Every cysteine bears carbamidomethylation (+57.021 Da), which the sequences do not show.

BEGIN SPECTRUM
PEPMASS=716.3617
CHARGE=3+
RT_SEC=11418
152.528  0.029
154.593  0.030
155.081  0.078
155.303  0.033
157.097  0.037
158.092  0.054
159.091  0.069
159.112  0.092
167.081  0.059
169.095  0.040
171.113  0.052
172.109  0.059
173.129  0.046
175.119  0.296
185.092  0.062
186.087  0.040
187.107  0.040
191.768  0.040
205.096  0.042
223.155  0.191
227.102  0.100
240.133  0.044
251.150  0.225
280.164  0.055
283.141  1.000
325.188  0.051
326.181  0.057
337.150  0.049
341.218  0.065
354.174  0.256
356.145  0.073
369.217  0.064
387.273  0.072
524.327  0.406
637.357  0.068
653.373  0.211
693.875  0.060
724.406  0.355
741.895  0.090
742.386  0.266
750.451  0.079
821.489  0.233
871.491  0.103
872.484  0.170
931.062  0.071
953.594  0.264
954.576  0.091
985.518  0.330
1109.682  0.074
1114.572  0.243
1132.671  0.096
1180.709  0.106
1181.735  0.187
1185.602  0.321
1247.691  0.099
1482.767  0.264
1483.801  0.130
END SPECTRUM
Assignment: FYPGQAPSLAENFAEHVLR with an M+1 precursor, high
Modifications: none | Calculated mass: 2145.0643 Da | Cleavages seen: 10 of 18 | Protein match: Mitochondrial chaperone BCS1 (BCS1L, Q9Y276) | Organism: Homo sapiens | Residues whose order the peaks leave open: F1-A6, P7-L9, V17-L18
Interpreted peaks: 155.081 [int. PG], 157.097 [int. PS-CO], 158.092 [y1-NH3], 167.081 [int. PS-H2O], 169.095 [int. AP], 175.119 [y1], 185.092 [int. PS], 186.087 [int. GQ], 283.141 [a2], 369.217 [int. APSL], 387.273 [y3], 524.327 [y4], 653.373 [y5], 724.406 [y6], 741.895 [y13²⁺], 871.491 [y7], 985.518 [y8], 1114.572 [y9], 1185.602 [y10], 1482.767 [y13]

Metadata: The sample comes from Homo sapiens. Conditions of this sample: material: colon mucosa biopsy; clinical group: rheumatoid arthritis, gastrointestinal healthy; method: label-free LC-MS/MS, Q Exactive Plus, positive DDA. Protein cleavage by trypsin. The fragments were produced by HCD.